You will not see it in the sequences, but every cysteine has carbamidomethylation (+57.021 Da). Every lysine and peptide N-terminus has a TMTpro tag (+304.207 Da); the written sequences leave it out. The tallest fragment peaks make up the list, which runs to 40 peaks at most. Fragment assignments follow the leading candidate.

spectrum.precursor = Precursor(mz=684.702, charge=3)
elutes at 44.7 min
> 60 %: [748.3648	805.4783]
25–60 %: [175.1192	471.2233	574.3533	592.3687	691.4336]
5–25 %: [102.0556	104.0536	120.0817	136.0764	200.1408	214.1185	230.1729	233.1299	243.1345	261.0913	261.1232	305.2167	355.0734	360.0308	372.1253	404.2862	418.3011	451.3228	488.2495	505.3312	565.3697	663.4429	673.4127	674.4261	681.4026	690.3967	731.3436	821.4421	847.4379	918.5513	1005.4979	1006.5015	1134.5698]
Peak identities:
* 102.0556 = E immonium
* 136.0764 = Y immonium
* 175.1192 = y1+
* 214.1185 = int. VN
* 233.1299 = int. PY-CO
* 243.1345 = int. LE
* 261.1232 = int. PY
* 305.2167 = tag ion
* 418.3011 = b1+
* 471.2233 = y4-NH3+
* 488.2495 = y4+
* 505.3312 = b2+
* 574.3533 = b3-H2O+
* 592.3687 = b3+
* 663.4429 = a4+
* 673.4127 = b4-H2O+
* 691.4336 = b4+
* 731.3436 = y6-NH3+
* 748.3648 = y6+
* 805.4783 = b5+
* 847.4379 = y7+
* 918.5513 = b6+
* 1005.4979 = y9+
Sequence: LSSVNLESAVPYPTDR [90%]
Mods: only the fixed ones; Formula: C84[13C]7H147N21[15N]2O30; Theoretical neutral mass: 2051.0860 Da; Matched intensity: 75%; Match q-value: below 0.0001; Protein's organism: Mus musculus; Observed mass: 2051.084 Da; Residues the ladder does not order: S8-A9, P11-Y12, P13-D15

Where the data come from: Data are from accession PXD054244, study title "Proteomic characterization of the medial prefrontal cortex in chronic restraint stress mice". Sample organism: Mus musculus. The sample: material: medial prefrontal cortex. The digest was prepared with trypsin. Spectra from Orbitrap Fusion Lumos.